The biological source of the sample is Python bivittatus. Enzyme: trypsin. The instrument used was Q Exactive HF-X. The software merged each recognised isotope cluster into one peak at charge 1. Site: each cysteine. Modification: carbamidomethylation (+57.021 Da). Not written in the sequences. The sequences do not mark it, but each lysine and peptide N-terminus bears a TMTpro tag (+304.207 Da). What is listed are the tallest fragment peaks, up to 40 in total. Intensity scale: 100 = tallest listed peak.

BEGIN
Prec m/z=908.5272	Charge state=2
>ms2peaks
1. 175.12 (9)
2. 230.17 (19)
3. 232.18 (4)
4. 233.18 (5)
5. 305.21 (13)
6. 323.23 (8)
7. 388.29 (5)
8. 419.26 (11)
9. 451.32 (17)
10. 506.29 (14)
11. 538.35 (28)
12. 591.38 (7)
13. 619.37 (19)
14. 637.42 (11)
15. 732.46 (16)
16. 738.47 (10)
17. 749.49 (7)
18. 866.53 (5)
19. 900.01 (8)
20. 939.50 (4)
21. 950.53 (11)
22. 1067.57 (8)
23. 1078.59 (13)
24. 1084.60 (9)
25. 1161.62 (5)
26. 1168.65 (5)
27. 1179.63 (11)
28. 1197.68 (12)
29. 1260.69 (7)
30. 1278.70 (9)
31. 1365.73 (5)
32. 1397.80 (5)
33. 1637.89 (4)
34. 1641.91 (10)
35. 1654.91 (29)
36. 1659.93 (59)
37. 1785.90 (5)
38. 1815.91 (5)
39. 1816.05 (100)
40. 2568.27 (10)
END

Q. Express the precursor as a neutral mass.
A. That works out to 1815.040 Da: (m/z − 1.00728) × 2.

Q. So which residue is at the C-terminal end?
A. K, lysine.

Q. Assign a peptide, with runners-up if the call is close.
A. {"NSILW(+31.99)QTVSK": "90%"}

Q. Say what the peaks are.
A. 451.32 y1; 538.35 y2; 637.42 y3; 738.47 y4; 866.53 y5; 1084.60 y6; 1197.68 y7; 1397.80 y9; 419.26 b1; 506.29 b2; 619.37 b3; 732.46 b4; 950.53 b5; 1078.59 b6; 1179.63 b7; 1278.70 b8; 1365.73 b9; 1067.57 y6-NH3; 1161.62 b7-H2O; 1260.69 b8-H2O; 591.38 a3; 900.01 p-NH3++; 1816.05 p; 305.21 whole tag